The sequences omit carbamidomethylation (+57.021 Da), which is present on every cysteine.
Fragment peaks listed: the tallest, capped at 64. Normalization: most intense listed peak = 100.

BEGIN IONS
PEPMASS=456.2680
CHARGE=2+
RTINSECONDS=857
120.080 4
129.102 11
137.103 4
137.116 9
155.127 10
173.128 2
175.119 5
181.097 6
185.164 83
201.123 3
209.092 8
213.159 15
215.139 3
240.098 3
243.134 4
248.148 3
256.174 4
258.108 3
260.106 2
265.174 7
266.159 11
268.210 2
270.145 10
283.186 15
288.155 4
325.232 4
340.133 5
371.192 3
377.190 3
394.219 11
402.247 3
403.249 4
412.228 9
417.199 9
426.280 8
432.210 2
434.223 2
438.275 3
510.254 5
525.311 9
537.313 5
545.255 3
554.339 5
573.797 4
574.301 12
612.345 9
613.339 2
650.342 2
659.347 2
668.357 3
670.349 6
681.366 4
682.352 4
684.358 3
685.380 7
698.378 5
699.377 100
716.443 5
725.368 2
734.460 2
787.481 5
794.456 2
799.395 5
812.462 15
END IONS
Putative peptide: VISSIEQK(+8)
Est. probability: 70%
Lower-ranked matches: VLSSIEQK(+8) (30%)
I/L variants: identical fragment masses.
Fragment assignments under the best match: 137.116 [y1-H2O], 155.127 [y1], 173.128 [int IS-CO], 185.164 [a2], 201.123 [int IS], 213.159 [b2], 215.139 [int IE-CO], 240.098 [int EQ-H2O], 243.134 [int IE], 258.108 [int EQ], 265.174 [y2-H2O], 266.159 [y2-NH3], 270.145 [int ISS-H2O], 283.186 [y2], 288.155 [int ISS], 371.192 [int IEQ], 394.219 [y3-H2O], 412.228 [y3], 417.199 [int SSIE], 525.311 [y4], 612.345 [y5], 681.366 [y6-H2O], 682.352 [y6-NH3], 699.377 [y6], 794.456 [y7-H2O], 812.462 [y7]

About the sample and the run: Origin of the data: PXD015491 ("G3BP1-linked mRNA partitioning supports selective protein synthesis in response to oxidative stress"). Source organism: Homo sapiens. Recorded for this sample: strain: PC-3; material: cells; extract: streptavidin pull-down of APEX-biotinylated proteins; silac mix: light empty-vector APEX control and heavy APEX-G3BP1. The peptides result from digestion with trypsin. Fragmentation was carried out by HCD, with Orbitrap Fusion Lumos as the instrument.